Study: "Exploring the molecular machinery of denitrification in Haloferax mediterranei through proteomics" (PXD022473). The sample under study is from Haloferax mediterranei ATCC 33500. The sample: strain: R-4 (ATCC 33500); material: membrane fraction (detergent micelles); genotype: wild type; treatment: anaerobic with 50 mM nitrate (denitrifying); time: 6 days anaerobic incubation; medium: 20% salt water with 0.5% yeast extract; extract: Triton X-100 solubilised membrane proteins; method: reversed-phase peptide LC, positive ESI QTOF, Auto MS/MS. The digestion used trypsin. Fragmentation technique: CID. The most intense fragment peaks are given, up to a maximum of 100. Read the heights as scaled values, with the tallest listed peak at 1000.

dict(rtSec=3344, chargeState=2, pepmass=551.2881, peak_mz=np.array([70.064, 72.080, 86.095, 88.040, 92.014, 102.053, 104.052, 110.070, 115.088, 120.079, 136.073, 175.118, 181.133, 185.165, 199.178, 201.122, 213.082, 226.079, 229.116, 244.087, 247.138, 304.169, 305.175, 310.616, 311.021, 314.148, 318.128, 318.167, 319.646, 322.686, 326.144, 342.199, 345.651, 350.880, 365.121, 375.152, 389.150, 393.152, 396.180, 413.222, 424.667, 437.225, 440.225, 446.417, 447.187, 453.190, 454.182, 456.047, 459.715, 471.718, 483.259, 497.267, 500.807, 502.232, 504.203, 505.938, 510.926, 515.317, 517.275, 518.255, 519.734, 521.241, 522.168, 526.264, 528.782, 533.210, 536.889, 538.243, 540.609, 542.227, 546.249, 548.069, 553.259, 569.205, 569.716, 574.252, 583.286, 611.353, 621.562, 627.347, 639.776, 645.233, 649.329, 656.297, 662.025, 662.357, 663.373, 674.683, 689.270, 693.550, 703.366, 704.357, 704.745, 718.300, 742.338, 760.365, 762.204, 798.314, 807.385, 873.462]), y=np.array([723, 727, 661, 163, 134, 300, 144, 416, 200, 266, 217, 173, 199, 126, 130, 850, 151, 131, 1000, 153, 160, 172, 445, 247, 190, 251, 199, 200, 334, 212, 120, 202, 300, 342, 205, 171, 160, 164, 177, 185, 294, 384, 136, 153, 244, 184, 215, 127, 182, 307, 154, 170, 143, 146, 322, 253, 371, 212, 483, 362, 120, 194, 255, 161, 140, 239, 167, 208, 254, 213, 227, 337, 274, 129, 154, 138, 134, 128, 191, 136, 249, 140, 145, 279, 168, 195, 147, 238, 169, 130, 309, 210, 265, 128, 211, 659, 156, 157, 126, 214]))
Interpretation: VELGWEVNR
P(correct): 0.95
Competing matches: n/a
PTMs: none; Elemental formula: C49H76N14O15; Monoisotopic mass: 1100.5615 Da; Matched intensity: 25%; Bonds covered: 5 of 8; Residues whose order the peaks leave open: V1-E2, E6-N8
Fragment assignments:
175.118	y1
517.275	y4
703.366	y5
760.365	y6
873.462	y7
437.225	y7++
229.116	b2
342.199	b3
201.122	a2
72.080	Imm-V
86.095	Imm-L/I
102.053	Imm-E